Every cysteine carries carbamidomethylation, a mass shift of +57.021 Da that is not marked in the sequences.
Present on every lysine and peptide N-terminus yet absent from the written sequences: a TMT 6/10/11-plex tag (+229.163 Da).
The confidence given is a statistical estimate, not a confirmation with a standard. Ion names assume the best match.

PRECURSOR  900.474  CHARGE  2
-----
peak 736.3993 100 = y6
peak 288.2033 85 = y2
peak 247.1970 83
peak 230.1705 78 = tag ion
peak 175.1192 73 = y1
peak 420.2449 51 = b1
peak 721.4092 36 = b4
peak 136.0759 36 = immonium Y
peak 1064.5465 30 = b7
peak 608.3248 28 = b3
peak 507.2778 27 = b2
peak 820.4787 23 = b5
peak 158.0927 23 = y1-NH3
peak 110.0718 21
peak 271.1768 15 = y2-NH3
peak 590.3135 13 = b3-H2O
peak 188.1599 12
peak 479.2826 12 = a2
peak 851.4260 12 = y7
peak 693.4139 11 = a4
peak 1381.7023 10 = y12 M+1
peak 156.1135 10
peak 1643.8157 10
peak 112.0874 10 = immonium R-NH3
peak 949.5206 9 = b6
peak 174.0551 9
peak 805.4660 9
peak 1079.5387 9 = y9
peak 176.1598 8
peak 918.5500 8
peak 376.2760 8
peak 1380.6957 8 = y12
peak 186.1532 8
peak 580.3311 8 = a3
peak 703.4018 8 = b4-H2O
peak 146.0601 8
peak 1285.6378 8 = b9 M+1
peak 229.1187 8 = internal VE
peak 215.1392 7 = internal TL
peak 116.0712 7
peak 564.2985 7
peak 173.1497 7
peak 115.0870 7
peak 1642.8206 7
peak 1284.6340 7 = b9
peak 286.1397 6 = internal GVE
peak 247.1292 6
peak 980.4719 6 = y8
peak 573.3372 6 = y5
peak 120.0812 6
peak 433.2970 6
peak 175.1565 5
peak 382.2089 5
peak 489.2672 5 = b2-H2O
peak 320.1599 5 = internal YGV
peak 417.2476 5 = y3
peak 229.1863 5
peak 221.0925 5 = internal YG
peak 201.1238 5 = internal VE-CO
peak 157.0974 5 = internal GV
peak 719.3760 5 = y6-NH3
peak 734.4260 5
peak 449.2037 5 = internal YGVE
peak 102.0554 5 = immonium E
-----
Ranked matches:
  W(+3.99)STLVEDYGVELR - 90%
Mods: oxidation to kynurenine on W1; Elemental formula: C78[13C]4H127N18[15N]O26; Backbone bonds with an ion: 12 of 12; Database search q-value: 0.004; Source protein: 26S proteasome non-ATPase regulatory subunit 12 (Psmd12, Q9D8W5); Stretches of unproven order: none

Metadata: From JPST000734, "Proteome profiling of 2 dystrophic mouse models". The origin of the sample is Mus musculus. Sample details: strain: C57BL/6 background; material: tibialis anterior muscle; health: mixed: healthy and Duchenne muscular dystrophy models; multiplexed genotypes: wild type, mdx, mdx52 (3 mice each); fraction: IEF fraction 25. Digestion protease: trypsin. Instrument: Q Exactive (fragmentation by HCD).